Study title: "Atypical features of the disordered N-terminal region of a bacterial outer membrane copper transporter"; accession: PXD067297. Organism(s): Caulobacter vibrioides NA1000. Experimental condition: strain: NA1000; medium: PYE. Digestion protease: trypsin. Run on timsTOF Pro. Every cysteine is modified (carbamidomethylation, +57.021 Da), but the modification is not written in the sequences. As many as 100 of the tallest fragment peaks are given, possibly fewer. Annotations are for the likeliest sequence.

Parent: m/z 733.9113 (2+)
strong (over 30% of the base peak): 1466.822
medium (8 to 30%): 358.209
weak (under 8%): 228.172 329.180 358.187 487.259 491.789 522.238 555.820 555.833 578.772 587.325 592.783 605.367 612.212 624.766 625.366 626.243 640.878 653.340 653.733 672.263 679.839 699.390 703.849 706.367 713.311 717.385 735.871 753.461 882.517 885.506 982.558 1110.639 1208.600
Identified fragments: 1466.822 -> precursor; 358.209 -> y4; 982.558 -> y10; 555.833 -> y11++; 640.878 -> y13++; 1110.639 -> y11; 699.390 -> y7; 605.367 -> y12++; 885.506 -> y9; 487.259 -> y5; 491.789 -> y10++
Top candidate: GEAVKPSVLVEPGGK
Confidence: 99%
Close rivals: none close
Formula: C65H111N17O21
Monoisotopic mass: 1465.8140 Da
Bond coverage: 8 of 14
Precursor neutral mass: 1465.808 Da
Residues the ladder does not order: G1-E2, S7-V8, L9-V10, P12-K15